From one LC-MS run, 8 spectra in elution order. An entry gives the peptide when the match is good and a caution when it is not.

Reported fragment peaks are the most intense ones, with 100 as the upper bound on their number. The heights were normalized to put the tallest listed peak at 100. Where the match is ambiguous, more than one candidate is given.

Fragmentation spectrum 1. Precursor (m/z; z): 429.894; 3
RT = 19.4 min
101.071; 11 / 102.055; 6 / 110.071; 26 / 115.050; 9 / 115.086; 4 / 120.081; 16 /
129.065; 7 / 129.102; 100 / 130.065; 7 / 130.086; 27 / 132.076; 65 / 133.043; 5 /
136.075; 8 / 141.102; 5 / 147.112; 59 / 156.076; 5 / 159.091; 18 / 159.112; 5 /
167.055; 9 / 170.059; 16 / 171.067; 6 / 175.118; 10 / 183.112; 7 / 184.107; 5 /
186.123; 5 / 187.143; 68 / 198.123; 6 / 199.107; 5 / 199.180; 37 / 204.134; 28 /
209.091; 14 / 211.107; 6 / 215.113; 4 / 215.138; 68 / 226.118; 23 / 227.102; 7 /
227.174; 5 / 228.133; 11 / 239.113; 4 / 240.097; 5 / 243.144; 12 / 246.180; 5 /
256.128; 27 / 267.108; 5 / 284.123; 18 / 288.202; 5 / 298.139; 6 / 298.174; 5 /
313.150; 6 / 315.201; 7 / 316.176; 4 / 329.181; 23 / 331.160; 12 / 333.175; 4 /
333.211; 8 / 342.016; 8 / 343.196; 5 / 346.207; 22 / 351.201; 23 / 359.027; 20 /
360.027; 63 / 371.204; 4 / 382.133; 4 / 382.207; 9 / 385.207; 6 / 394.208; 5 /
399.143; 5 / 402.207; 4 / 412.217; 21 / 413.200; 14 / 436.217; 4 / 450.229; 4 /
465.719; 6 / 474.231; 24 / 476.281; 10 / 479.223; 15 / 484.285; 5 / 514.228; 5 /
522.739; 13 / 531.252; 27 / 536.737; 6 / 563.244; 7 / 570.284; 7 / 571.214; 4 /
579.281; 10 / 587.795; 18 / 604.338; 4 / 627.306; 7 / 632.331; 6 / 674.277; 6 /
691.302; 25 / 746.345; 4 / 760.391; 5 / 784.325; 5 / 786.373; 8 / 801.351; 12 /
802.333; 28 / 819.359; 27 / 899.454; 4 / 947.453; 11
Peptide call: ILNKQQD(-h2o)DFGK
Conf.: 0.45
Alternatives: ILNKQQDD(-h2o)FGK [0.45]
The site of the modification is ambiguous.
Explained peaks (best match):
101.071  imm Q
120.081  imm F
129.102  y1-H2O
130.086  y1-NH3
147.112  y1
186.123  y2-H2O
199.180  a2
204.134  y2
227.174  b2
351.201  y3
371.204  internal NKQ
465.719  y8-NH3^2+
474.231  y8^2+
484.285  internal LNKQ
522.739  y9-NH3^2+
531.252  y9^2+
563.244  y5
579.281  y10-NH3^2+
587.795  y10^2+
674.277  y6-NH3
691.302  y6
801.351  y7-H2O
802.333  y7-NH3
819.359  y7
947.453  y8

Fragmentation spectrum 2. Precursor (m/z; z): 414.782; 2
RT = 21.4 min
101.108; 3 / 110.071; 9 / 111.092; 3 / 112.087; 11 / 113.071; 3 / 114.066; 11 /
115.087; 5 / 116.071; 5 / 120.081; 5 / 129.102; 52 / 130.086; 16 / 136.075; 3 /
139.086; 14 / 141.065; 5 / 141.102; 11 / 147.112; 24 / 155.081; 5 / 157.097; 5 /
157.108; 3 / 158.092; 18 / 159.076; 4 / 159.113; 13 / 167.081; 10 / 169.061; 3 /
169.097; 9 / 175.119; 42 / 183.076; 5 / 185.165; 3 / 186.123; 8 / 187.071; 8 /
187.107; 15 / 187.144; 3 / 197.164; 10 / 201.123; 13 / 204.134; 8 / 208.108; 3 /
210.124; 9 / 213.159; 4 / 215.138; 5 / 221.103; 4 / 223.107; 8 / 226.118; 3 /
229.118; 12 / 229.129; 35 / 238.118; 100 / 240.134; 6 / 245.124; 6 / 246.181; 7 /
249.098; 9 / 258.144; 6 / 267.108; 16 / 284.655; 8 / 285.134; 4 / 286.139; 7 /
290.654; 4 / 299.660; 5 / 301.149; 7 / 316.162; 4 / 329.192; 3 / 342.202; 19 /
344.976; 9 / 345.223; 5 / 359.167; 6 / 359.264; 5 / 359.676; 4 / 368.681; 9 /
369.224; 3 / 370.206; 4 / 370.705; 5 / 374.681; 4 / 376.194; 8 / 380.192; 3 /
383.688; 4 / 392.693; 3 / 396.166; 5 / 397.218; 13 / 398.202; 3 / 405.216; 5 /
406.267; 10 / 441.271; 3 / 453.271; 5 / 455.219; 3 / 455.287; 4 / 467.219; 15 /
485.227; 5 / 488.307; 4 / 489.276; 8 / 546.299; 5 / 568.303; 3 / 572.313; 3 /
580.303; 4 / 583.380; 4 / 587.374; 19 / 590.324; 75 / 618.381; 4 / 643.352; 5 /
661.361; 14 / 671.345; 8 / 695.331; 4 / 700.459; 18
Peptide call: KIVELVK
Conf.: 0.90
Chemical formula: C39H73N9O10
Theoretical neutral mass: 827.5480 Da
Explained peaks:
101.108  a1
129.102  y1-H2O
130.086  y1-NH3
147.112  y1
246.181  y2
359.264  y3
406.267  p-NH3^2+
453.271  b4-NH3
488.307  y4
583.380  b5
587.374  y5
700.459  y6

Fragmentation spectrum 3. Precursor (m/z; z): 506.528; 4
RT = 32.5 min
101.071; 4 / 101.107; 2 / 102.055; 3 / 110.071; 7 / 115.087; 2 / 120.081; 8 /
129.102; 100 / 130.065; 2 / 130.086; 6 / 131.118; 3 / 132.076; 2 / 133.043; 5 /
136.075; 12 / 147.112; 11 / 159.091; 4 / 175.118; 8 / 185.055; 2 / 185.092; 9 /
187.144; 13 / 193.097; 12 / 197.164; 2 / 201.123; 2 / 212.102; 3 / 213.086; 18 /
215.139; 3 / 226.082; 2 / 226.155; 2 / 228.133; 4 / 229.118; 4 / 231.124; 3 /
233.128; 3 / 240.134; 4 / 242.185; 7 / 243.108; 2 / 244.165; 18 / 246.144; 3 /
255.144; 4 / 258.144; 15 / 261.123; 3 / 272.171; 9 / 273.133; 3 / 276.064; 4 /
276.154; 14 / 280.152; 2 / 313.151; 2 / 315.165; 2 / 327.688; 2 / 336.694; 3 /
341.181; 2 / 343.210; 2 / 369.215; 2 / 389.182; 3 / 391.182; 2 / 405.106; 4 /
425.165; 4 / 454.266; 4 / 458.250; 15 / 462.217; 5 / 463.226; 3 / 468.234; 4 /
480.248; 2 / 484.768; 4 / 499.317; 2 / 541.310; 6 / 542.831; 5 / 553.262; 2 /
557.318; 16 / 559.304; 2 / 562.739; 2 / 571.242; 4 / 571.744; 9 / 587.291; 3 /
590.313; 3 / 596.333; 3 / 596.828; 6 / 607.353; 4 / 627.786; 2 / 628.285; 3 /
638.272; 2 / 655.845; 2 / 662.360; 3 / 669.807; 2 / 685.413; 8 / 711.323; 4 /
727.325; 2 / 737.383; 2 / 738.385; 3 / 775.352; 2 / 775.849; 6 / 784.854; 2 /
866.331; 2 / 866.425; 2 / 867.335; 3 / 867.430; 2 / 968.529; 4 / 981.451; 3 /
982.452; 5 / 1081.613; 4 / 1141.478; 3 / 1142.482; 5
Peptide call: GYKHTLNQID(-h2o)SVKVWPR
Conf.: 0.50
Alternatives: GYKHTLNQIDS(-h2o)VKVWPR [0.40]
The site of the modification is ambiguous.
Explained peaks (best match):
101.071  imm Q
101.107  imm K
110.071  imm H
136.075  imm Y
159.091  imm W
175.118  y1
193.097  a2
255.144  y2-NH3
272.171  y2
343.210  y5^2+
458.250  y3
463.226  b8-NH3^2+
468.234  b4-H2O
484.768  y8^2+
541.310  y9^2+
557.318  y4
587.291  b5
596.333  y10-H2O^2+
596.828  y10-NH3^2+
662.360  y11^2+
685.413  y5
968.529  y8
1081.613  y9

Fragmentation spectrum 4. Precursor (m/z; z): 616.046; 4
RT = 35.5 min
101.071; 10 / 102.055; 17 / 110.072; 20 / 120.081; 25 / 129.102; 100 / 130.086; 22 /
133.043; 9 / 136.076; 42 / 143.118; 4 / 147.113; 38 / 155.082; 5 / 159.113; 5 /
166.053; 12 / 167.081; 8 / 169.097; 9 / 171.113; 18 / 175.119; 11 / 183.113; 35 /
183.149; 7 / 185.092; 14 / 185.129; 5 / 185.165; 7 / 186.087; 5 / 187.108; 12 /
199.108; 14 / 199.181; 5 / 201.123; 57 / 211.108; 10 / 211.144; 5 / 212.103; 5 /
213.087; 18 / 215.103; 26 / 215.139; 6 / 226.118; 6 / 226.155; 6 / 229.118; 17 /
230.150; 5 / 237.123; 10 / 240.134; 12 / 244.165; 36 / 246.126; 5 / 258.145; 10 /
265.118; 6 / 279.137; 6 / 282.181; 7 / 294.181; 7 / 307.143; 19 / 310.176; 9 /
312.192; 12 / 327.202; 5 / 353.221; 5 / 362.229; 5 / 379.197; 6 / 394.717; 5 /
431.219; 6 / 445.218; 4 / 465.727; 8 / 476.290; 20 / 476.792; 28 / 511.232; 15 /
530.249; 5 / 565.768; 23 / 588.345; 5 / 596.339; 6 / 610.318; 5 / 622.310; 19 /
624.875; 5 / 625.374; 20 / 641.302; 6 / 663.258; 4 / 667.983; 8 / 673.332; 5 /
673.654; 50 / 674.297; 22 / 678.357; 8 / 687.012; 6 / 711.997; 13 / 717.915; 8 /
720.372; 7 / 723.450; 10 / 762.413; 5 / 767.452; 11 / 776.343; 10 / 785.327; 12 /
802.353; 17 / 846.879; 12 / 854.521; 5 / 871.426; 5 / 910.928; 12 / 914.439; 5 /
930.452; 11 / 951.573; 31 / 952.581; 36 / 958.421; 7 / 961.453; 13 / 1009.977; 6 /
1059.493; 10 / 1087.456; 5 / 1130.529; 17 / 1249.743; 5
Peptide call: EVVDPTKC(cys)NLLAEKQYGFC(cam)K
Conf.: 0.85
Chemical formula: C106H169N27O34S3
Theoretical neutral mass: 2460.1487 Da
Explained peaks:
101.071  imm Q
102.055  a1
120.081  imm F
129.102  y1-H2O
130.086  y1-NH3
133.043  imm C(cam)
136.076  imm Y
147.113  y1
201.123  a2
211.108  b2-H2O
229.118  b2
307.143  y2
310.176  b3-H2O
327.202  internal PTK
465.727  y7^2+
511.232  y4
530.249  y8^2+
565.768  y9^2+
622.310  y10^2+
663.258  internal PTKC(cys)N
673.654  y16^3+
674.297  y5
711.997  y17^3+
776.343  internal PTKC(cys)NL
785.327  y6-NH3
802.353  y6
846.879  y13^2+
910.928  y14^2+
930.452  y7
961.453  y15^2+
1009.977  y16^2+
1059.493  y8
1087.456  b9-H2O
1130.529  y9

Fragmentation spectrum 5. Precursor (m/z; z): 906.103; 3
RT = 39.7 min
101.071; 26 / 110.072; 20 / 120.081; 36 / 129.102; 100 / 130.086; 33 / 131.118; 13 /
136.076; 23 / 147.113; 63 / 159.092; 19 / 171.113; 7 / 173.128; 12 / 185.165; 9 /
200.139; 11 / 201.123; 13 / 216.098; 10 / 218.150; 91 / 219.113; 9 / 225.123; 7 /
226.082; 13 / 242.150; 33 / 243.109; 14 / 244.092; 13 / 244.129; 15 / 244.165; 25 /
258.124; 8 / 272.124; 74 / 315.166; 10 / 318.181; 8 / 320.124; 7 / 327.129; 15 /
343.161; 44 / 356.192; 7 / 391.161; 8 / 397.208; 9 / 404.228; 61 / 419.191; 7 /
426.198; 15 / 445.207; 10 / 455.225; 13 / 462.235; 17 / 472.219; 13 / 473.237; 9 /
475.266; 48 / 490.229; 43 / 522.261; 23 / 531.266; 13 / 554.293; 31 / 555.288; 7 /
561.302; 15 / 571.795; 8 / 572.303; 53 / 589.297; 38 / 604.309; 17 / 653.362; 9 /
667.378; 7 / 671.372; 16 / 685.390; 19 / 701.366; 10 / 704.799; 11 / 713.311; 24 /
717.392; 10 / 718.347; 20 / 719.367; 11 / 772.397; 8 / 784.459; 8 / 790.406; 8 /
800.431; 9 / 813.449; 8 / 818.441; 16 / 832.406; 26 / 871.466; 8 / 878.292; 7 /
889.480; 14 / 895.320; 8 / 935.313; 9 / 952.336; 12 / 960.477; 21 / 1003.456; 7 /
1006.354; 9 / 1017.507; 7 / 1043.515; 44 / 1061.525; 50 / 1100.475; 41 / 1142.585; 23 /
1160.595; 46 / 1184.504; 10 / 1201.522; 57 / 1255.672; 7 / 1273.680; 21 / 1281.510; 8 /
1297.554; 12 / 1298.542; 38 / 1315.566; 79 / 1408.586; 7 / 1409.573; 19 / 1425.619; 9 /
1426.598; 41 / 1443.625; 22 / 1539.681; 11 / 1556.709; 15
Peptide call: GDVAFVKDQTVIQNTD(-h2o)GNNNEAWAK
Conf.: 0.85
Chemical formula: C117H178N34O41
Theoretical neutral mass: 2715.2889 Da
Explained peaks:
101.071  imm Q
120.081  imm F
129.102  y1-H2O
130.086  y1-NH3
147.113  y1
159.092  imm W
171.113  internal VA
200.139  y2-H2O
201.123  y2-NH3
216.098  internal NT
218.150  y2
219.113  internal AF
242.150  internal IQ
243.109  internal QN
244.092  internal DQ
244.129  a3
258.124  internal AW
272.124  b3
315.166  a4
318.181  internal VAF
343.161  b4
356.192  internal IQN
404.228  y3
462.235  a5
472.219  b5-H2O
473.237  internal KDQT
475.266  y4
490.229  b5
522.261  b10-H2O^2+
531.266  b10^2+
561.302  a6
571.795  b11-H2O^2+
589.297  b6
604.309  y5
701.366  b13^2+
713.311  y13-H2O^2+
717.392  b7
718.347  y6
960.477  b9
1003.456  y9
1043.515  b10-H2O
1061.525  b10
1100.475  y10
1142.585  b11-H2O
1160.595  b11
1184.504  y11-NH3
1201.522  y11
1255.672  b12-H2O
1273.680  b12
1297.554  y12-H2O
1298.542  y12-NH3
1315.566  y12
1425.619  y13-H2O
1426.598  y13-NH3
1443.625  y13
1539.681  y14-NH3
1556.709  y14

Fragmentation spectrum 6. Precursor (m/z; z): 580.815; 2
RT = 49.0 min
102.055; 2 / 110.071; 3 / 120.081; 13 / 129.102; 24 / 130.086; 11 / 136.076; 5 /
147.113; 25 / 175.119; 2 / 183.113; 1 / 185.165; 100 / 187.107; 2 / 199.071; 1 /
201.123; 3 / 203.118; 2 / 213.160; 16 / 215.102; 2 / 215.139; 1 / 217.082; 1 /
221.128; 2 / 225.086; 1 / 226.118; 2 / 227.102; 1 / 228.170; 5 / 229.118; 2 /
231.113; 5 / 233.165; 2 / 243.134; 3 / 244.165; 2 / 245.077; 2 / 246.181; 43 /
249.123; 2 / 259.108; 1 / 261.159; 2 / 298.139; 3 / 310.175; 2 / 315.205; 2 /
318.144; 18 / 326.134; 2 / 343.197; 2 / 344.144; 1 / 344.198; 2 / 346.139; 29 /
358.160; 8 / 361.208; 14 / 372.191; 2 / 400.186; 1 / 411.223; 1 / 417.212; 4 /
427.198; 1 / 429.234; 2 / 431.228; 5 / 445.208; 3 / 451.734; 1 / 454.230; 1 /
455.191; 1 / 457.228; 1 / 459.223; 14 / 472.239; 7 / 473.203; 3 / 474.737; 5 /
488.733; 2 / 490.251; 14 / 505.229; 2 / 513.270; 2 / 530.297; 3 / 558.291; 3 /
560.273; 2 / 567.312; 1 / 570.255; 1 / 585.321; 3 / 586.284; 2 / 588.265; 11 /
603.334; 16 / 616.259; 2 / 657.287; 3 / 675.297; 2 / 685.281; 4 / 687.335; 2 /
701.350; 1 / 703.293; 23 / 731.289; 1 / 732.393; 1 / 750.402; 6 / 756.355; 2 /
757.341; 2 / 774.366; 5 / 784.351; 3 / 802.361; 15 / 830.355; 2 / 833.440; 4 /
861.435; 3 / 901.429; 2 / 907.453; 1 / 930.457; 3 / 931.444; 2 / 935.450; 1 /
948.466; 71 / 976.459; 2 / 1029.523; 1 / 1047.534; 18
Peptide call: LVDT(-h2o)FLEDVK
Conf.: 0.65
Alternatives: LVD(-h2o)TFLEDVK [0.15]; LVDTFLE(-h2o)DVK [0.05]
The site of the modification is ambiguous.
Explained peaks (best match):
102.055  imm E
120.081  imm F
129.102  y1-H2O
130.086  y1-NH3
147.113  y1
185.165  a2
187.107  internal VD-CO
199.071  internal DT(-h2o)
203.118  internal T(-h2o)F-CO
213.160  b2
215.102  internal VD
215.139  internal LE-CO
217.082  internal ED-CO
228.170  y2-H2O
231.113  internal T(-h2o)F
233.165  internal FL-CO
243.134  internal LE
245.077  internal ED
246.181  y2
261.159  internal FL
298.139  internal VDT(-h2o)
310.175  b3-H2O
326.134  internal EDV-H2O
343.197  y3-H2O
344.144  internal EDV
344.198  internal T(-h2o)FL
346.139  internal DT(-h2o)F
358.160  internal LED
361.208  y3
411.223  b4
445.208  internal VDT(-h2o)F
457.228  internal LEDV
459.223  internal DT(-h2o)FL
472.239  y4-H2O
474.737  y8^2+
490.251  y4
505.229  internal FLED
530.297  a5
558.291  b5
585.321  y5-H2O
603.334  y5
732.393  y6-H2O
750.402  y6
833.440  y7
930.457  y8-H2O
931.444  y8-NH3
948.466  y8
1029.523  y9-H2O
1047.534  y9

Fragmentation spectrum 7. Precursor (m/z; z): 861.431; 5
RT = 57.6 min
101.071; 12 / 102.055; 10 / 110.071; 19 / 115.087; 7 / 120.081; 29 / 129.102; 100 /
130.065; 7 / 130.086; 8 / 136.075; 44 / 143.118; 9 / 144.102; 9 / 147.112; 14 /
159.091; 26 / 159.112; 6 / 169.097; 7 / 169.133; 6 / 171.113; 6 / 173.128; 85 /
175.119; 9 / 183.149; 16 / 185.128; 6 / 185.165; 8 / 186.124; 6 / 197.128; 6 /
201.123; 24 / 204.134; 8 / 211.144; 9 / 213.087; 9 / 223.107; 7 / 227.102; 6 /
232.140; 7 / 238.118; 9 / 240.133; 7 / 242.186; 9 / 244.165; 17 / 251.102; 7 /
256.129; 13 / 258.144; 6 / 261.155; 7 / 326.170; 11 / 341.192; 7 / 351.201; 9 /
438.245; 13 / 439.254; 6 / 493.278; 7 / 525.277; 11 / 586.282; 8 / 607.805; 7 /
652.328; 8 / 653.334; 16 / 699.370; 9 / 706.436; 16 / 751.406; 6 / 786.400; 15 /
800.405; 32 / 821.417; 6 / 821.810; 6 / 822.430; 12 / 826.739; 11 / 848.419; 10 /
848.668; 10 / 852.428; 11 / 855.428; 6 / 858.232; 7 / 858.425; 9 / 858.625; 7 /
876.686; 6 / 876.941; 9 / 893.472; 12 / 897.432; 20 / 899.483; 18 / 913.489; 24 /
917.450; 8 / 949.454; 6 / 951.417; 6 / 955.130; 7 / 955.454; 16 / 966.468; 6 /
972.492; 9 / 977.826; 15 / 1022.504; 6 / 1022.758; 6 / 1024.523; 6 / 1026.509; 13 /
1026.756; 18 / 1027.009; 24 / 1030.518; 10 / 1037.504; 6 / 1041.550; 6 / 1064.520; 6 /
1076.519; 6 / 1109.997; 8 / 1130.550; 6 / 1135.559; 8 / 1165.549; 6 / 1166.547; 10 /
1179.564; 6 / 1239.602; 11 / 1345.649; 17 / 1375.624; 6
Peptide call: TVGGKEDVIWELLNHAQEHFGK(cam)DKPDNFQLFQSPHGK
Conf.: 0.10
Alternatives: TVGGKEDVIWELLNHAQEHFGKDK(cam)PDNFQLFQSPHGK [0.10]; TVGGKEDVIWELLNH(cam)AQEHFGKDKPDNFQLFQSPHGK [0.05]; TVGGKEDVIWELLNHAQEH(cam)FGKDKPDNFQLFQSPHGK [0.05]
The site of the modification is ambiguous.
Explained peaks (best match):
101.071  imm Q
102.055  imm E
110.071  imm H
120.081  imm F
129.102  y1-H2O
130.086  y1-NH3
147.112  y1
159.091  imm W
173.128  a2
186.124  y2-H2O
201.123  b2
204.134  y2
240.133  b3-H2O
258.144  b3
341.192  y3
438.245  y4
525.277  y5
607.805  b11^2+
653.334  y6
786.400  b8
800.405  y7
899.483  b9
913.489  y8
955.130  y24^3+
1024.523  y9-NH3
1030.518  y26^3+
1041.550  y9
1135.559  y28^3+

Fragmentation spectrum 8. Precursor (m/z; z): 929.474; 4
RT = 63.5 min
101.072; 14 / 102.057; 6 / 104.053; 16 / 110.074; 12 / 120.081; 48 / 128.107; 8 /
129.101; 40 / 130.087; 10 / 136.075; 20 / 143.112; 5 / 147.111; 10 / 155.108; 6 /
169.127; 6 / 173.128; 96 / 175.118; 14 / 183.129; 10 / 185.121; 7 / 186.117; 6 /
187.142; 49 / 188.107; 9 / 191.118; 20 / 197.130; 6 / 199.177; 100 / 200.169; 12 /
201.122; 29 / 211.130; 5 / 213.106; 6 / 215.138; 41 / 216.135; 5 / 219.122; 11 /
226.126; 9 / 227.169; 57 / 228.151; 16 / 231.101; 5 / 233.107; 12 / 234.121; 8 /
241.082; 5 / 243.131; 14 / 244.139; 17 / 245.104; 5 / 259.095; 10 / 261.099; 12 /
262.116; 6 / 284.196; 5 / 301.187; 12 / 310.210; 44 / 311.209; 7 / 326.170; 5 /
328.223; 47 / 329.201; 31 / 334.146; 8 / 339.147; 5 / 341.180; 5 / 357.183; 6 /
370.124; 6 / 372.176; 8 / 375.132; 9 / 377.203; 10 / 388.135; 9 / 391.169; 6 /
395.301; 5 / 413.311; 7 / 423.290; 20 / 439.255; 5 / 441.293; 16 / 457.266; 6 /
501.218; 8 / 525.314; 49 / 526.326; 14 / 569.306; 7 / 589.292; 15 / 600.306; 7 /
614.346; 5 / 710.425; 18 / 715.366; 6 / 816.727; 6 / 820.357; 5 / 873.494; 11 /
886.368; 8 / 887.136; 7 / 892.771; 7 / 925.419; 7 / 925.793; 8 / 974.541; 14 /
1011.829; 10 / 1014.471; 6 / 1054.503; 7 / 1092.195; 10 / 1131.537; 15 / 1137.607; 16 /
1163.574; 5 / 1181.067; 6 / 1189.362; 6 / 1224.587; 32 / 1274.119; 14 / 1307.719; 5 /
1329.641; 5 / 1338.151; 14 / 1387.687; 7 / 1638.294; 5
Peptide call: IITILEEEVQVSVCGLYTYGKPVPGRVTM(ox)NMCR
Conf.: 0.45
Alternatives: IITILEEEVQVSVCGLYTYGKPVP(ox)GRVTMNMCR [0.25]; IITILEEEVQVSVCGLYTYGKPVPGRVTMNM(ox)CR [0.20]
The site of the modification is ambiguous.
Explained peaks (best match):
101.072  imm Q
102.057  imm E
104.053  imm M
136.075  imm Y
175.118  y1
261.099  y2-NH3
310.210  b3-H2O
328.223  b3
370.124  internal EEE-H2O
372.176  internal LEE
388.135  internal EEE
457.266  internal TILE
501.218  internal LEEE
816.727  y22^3+
1054.503  y28^3+
1092.195  y29^3+
1131.537  y20^2+
1163.574  y31^3+
1181.067  y21^2+
1224.587  y22^2+
1274.119  y23^2+
1329.641  y24-NH3^2+
1338.151  y24^2+
1387.687  y25^2+

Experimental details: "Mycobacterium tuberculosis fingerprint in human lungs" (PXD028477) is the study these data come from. Organisms in this study: Homo sapiens and Mycobacterium tuberculosis H37Rv. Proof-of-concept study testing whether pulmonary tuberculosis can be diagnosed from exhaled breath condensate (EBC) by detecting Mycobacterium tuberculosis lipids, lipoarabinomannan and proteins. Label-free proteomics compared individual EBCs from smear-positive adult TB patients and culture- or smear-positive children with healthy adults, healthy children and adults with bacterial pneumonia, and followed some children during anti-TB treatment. The sample: material: exhaled breath condensate; extract: total protein, trypsin digest. Protease used: trypsin. The measurements were made on Q Exactive HF-X.